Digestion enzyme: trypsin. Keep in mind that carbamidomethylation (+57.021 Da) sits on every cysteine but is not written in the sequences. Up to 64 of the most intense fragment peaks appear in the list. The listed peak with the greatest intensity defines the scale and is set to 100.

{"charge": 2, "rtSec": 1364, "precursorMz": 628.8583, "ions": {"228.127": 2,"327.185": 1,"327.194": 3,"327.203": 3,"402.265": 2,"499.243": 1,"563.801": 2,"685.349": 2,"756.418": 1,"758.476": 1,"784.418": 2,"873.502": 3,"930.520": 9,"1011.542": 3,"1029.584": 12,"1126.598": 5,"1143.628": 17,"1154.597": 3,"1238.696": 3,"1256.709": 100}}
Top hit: INVGDKVEGVVK - near certain, 99%
PTMs: none
Elemental formula: C55H97N15O18
Calculated monoisotopic mass: 1255.7136 Da
Precursor mass error: -9.2 ppm
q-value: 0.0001
Measured neutral mass: 1255.702 Da
Peak annotations: 327.203 b3, 402.265 y4, 499.243 b5, 563.801 y11-NH3^2, 758.476 y7, 873.502 y8, 930.520 y9, 1011.542 b10, 1029.584 y10, 1126.598 y11-NH3, 1143.628 y11, 1256.709 precursor